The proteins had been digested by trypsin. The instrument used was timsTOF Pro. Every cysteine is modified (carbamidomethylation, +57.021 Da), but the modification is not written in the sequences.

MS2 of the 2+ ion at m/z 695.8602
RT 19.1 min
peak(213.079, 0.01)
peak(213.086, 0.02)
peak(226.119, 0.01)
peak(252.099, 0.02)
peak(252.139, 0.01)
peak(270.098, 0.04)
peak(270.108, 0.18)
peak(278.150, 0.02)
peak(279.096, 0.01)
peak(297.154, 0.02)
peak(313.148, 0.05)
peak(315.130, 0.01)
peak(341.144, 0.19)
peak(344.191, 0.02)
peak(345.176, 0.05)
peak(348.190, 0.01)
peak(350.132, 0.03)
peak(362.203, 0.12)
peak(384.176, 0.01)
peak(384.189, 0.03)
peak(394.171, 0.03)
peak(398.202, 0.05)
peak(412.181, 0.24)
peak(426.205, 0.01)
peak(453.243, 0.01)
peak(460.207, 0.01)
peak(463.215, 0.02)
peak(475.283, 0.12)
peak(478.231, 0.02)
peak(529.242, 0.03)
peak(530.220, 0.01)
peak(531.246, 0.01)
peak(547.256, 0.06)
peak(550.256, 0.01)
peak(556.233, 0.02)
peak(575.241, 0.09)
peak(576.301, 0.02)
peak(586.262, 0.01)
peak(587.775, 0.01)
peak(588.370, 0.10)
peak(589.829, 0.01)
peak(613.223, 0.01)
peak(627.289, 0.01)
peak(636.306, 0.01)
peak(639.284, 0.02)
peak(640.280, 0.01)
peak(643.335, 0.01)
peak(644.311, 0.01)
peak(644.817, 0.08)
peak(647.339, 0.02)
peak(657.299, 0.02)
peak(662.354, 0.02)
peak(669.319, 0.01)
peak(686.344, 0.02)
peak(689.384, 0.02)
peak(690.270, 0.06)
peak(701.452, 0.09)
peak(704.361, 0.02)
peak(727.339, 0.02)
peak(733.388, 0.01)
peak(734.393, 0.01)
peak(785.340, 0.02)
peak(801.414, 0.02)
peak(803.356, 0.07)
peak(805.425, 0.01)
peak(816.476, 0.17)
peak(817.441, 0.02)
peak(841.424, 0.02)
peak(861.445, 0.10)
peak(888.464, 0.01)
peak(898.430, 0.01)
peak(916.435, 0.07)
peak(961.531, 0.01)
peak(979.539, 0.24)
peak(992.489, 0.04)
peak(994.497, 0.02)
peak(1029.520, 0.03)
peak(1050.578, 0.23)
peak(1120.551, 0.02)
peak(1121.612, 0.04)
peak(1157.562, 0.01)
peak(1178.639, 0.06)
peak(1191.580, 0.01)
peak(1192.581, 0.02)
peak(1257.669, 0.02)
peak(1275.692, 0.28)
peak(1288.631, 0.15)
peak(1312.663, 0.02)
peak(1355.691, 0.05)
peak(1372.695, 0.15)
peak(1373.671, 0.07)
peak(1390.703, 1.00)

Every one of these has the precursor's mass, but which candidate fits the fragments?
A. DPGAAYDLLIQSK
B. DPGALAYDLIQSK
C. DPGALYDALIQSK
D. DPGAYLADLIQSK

Option A: DPGAAYDLLIQSK. The matched b and y ions number 21 for A, 15 for B, 15 for C and 15 for D.

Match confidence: 99%
Peak identities:
mz,ion
213.09,b2
226.12,internal PGA
252.10,b3-H2O
270.11,b3
279.10,internal YD
297.15,internal PGAA
313.15,a4
341.14,b4
344.19,y3-H2O
345.18,y3-NH3
350.13,internal AYD
362.20,y3
384.19,a5
394.17,b5-H2O
412.18,b5
463.22,internal AYDL
475.28,y4
575.24,b6
588.37,y5
589.83,y11^2+
690.27,b7
701.45,y6
785.34,b8-H2O
803.36,b8
816.48,y7
898.43,b9-H2O
916.44,b9
961.53,y8-H2O
979.54,y8
1029.52,b10
1050.58,y9
1121.61,y10
1157.56,b11
1178.64,y11
1257.67,y12-H2O
1275.69,y12
Likely interfering peptide: TPAQMGAALAEAMK, 2+, precursor 695.34. Ions: y2 278.15, b4 398.20, y4 478.23, b5 529.24, b6 586.26, b7 657.30, y6 662.35, y7 733.39, b9 841.42, y9 861.45, y10 992.49, y11 1120.55, y12 1191.58, y13 1288.63